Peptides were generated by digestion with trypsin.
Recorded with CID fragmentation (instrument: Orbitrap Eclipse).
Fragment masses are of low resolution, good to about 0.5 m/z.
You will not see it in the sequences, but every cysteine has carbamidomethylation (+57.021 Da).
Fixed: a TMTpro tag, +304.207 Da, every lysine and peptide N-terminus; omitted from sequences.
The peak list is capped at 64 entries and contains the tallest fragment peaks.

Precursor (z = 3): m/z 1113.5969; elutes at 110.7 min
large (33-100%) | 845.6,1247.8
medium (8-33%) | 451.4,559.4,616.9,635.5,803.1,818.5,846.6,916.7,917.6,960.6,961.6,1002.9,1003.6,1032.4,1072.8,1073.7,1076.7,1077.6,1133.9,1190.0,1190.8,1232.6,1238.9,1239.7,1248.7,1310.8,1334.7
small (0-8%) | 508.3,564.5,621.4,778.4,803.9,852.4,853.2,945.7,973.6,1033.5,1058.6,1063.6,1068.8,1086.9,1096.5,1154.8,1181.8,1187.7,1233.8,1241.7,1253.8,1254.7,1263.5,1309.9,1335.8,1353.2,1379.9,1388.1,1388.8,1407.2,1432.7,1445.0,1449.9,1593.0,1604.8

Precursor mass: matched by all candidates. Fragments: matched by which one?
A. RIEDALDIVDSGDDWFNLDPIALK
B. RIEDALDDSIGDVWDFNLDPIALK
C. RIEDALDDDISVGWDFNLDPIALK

Result: B, RIEDALDDSIGDVWDFNLDPIALK. Matches among the b and y ions: 18 for A, 25 for B and 23 for C.

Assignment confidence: very high, 99%
Peak identities: y1 451.4 | b7 2+ 559.4 | y2 564.5 | b8 2+ 616.9 | y3 635.5 | b12 2+ 803.1 | b4 818.5 | y5 845.6 | y5 M+1 846.6 | y13-H2O 2+ 916.7 | y6 960.6 | y6 M+1 961.6 | b15 2+ 1002.9 | y7 1073.7 | b16 2+ 1076.7 | b17 2+ 1133.9 | y8 1187.7 | b18 2+ 1190.0 | b8 1232.6 | b8 M+1 1233.8 | b19-H2O 2+ 1238.9 | b19 2+ 1247.8 | y9 1334.7 | y9 M+1 1335.8 | b10 1432.7 | b23 2+ 1445.0 | y10 1449.9 | b12 1604.8